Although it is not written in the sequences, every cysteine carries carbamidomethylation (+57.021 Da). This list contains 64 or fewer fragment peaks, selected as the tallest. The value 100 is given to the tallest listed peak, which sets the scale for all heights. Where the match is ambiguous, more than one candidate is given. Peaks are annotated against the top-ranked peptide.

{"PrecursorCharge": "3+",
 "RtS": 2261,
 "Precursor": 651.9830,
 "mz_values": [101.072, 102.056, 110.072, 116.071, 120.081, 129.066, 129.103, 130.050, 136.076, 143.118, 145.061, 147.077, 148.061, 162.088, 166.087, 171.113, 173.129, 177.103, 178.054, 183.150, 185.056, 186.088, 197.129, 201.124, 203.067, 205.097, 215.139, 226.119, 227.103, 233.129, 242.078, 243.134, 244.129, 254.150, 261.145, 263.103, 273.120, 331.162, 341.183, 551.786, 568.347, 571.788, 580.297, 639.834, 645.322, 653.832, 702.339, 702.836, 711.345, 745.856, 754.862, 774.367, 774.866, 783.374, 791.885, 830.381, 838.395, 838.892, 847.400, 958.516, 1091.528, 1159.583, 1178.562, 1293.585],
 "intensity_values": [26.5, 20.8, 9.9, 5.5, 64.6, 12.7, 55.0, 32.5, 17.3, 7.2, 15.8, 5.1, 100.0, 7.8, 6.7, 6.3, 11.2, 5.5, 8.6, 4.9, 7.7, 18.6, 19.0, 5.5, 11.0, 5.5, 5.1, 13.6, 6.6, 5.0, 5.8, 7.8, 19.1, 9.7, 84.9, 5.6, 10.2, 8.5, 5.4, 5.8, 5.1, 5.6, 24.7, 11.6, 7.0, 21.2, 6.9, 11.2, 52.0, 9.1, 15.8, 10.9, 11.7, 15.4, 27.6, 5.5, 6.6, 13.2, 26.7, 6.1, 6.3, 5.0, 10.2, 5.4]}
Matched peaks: 101.07 [immonium Q], 102.06 [immonium E], 120.08 [immonium F], 130.05 [y1-H2O], 145.06 [GS internal], 148.06 [y1], 166.09 [b3^2], 177.10 [GF-CO internal], 185.06 [DS-H2O internal], 186.09 [GQ internal], 203.07 [DS internal], 205.10 [GF internal], 226.12 [b2-H2O], 227.10 [b2-NH3], 243.13 [y2-H2O], 244.13 [b2], 261.15 [y2], 263.10 [FD internal], 273.12 [SGQ internal], 331.16 [b3], 551.79 [b10^2], 571.79 [b11-NH3^2], 580.30 [b11^2], 645.32 [b12-NH3^2], 653.83 [b12^2], 702.34 [b13-H2O^2], 702.84 [b13-NH3^2], 711.35 [b13^2], 745.86 [b14-H2O^2], 754.86 [b14^2], 774.37 [b15-H2O^2], 774.87 [b15-H2O^2+i], 783.37 [b15^2], 838.40 [b16-H2O^2], 838.89 [b16-NH3^2], 847.40 [b16^2], 958.52 [b8], 1159.58 [b11]
Peptide call: KDSPIRFNGSGFDSGQLE
Chance of being right: 99%
Runners-up: nothing close
Mods: none; Elemental formula: C84H128N24O30; Calculated monoisotopic mass: 1952.9228 Da; Mass error: +2.2 ppm; Share of listed intensity explained: 72%; Cleavages seen: 11 of 17; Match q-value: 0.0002; Observed mass: 1952.927 Da

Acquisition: Sample source (organism): Macrostomum lignano. Experimental condition: strain: DV1; material: tail tissue; extract: deglycosylated. Digestion of the proteins employed Lys-N. Spectra from Q Exactive, fragmentation method HCD.